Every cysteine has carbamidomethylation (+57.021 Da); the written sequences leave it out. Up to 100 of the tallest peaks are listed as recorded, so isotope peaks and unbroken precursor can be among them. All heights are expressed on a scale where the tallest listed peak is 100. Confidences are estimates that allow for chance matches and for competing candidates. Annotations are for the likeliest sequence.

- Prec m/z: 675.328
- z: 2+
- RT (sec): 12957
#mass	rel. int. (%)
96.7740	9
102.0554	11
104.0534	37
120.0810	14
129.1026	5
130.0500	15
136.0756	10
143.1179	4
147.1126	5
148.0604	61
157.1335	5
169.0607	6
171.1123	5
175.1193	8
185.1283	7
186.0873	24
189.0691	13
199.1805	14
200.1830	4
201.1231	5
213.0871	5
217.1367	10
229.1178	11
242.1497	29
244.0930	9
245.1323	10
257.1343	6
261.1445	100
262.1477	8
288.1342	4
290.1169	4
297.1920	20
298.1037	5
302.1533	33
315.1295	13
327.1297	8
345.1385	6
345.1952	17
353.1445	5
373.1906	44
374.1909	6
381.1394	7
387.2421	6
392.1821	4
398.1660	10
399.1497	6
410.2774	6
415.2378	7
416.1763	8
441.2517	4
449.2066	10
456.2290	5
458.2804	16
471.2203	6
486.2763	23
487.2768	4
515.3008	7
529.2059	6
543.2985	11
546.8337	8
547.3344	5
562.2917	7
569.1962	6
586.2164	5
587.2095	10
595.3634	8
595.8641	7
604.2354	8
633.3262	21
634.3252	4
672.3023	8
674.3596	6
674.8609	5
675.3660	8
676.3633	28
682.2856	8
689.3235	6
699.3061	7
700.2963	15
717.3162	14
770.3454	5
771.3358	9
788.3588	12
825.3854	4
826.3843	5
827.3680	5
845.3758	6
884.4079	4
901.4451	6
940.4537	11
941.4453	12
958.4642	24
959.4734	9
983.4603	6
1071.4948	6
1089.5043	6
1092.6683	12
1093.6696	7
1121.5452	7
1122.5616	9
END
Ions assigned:
261.1445	y(2)
148.0604	y(1)
373.1906	internal-MGIA
104.0534	immonium M
302.1533	internal-MGI
242.1497	internal-GIA
186.0873	b(2)
958.4642	b(10)
633.3262	y(6)
130.0500	y(1)-H2O
700.2963	b(7)-NH3
717.3162	b(7)
315.1295	b(3)
189.0691	internal-MG
788.3588	b(8)
941.4453	b(10)-NH3
102.0554	immonium E
940.4537	b(10)-H2O
245.1323	internal-MI
398.1660	b(4)-H2O
587.2095	b(6)-NH3
217.1367	internal-MI-CO
449.2066	y(4)
771.3358	b(8)-NH3
244.0930	internal-NE
959.4734	b(10) isotope
262.1477	y(2) isotope
416.1763	b(4)
327.1297	internal-NET-H2O
604.2354	b(6)
699.3061	b(7)-H2O
185.1283	internal-IA
562.2917	y(5)
415.2378	internal-LGMI
529.2059	b(5)-H2O
1071.4948	b(11)-H2O
689.3235	a(7)
169.0607	b(2)-NH3
1089.5043	b(11)
374.1909	internal-MGIA isotope
399.1497	b(4)-NH3
901.4451	b(9)
345.1385	internal-NET
770.3454	b(8)-H2O
298.1037	b(3)-NH3
171.1123	internal-GI
157.1335	internal-IA-CO
143.1179	internal-GI-CO
392.1821	y(3)
884.4079	b(9)-NH3
290.1169	internal-TMG
634.3252	y(6) isotope
Likeliest peptide: ANETMGIALGMIE [very high]
Mods: none
Monoisotopic mass: 1348.6367 Da
Intensity explained: 64%
Cleavages seen: 10 of 12
Precursor neutral mass: 1348.641 Da

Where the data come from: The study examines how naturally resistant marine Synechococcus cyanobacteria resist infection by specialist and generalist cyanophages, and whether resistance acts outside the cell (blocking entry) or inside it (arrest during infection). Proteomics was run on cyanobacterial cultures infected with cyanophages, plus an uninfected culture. Sample details: organism: Synechococcus; treatment: cyanophage infection. Digest: trypsin. The mass spectrometer used was Q Exactive, with HCD as the fragmentation method.